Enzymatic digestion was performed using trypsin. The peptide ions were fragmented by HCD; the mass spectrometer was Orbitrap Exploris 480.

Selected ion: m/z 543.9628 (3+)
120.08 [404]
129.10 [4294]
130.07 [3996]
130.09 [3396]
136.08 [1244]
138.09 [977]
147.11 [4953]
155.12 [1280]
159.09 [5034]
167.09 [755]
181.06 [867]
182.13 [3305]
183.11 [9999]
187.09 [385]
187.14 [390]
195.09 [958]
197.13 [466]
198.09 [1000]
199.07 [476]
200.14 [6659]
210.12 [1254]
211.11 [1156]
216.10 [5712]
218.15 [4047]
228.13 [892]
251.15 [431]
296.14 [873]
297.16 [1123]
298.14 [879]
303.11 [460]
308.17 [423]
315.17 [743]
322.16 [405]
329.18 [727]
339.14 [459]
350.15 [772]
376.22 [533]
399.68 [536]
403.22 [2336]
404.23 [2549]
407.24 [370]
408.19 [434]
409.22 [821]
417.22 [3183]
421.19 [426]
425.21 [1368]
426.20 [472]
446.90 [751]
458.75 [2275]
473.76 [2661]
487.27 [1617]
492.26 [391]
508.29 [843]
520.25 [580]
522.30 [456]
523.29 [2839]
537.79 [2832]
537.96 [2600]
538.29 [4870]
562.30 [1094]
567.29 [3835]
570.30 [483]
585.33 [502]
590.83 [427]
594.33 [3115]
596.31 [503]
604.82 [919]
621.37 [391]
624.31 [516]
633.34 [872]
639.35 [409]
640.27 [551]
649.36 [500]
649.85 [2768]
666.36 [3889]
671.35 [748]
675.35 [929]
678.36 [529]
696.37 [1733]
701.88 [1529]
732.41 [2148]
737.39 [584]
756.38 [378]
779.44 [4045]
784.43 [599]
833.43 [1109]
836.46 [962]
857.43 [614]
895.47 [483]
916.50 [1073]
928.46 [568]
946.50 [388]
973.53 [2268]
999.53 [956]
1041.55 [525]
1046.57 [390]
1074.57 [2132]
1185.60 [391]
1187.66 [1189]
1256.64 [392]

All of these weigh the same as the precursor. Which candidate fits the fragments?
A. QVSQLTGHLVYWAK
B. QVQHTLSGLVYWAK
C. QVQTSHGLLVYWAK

Candidate A. b and y ions with a match: 17 for A, 9 for B and 8 for C.

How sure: 99%
Peak assignments: 147.11 y(1) | 218.15 y(2) | 404.23 y(3) | 567.29 y(4) | 666.36 y(5) | 779.44 y(6) | 916.50 y(7) | 458.75 y(7)++ | 973.53 y(8) | 487.27 y(8)++ | 1074.57 y(9) | 537.79 y(9)++ | 1187.66 y(10) | 594.33 y(10)++ | 701.88 y(12)++ | 228.13 b(2) | 315.17 b(3) | 129.10 y(1)-H2O | 130.09 y(1)-NH3 | 585.33 y(10)-H2O++ | 649.36 y(11)-H2O++ | 649.85 y(11)-NH3++ | 210.12 b(2)-H2O | 211.11 b(2)-NH3 | 297.16 b(3)-H2O | 298.14 b(3)-NH3 | 425.21 b(4)-H2O | 426.20 b(4)-NH3 | 639.35 b(6)-H2O | 696.37 b(7)-H2O | 833.43 b(8)-H2O | 417.22 b(8)-H2O++ | 473.76 b(9)-H2O++ | 523.29 b(10)-H2O++ | 604.82 b(11)-H2O++ | 200.14 a(2) | 537.96 precursor-H2O+++ | 167.09 internal-GH-CO | 195.09 internal-GH | 198.09 internal-SQ-H2O | 216.10 internal-SQ | 251.15 internal-HL | 296.14 internal-TGH | 308.17 internal-GHL | 322.16 internal-YW-CO | 329.18 internal-SQL | 350.15 internal-YW | 376.22 internal-LVY | 407.24 internal-GHLV | 409.22 internal-LTGH | 421.19 internal-YWA | 562.30 internal-LVYW | 136.08 Imm-Y | 159.09 Imm-W | 538.29 precursor-H2O+++ isotope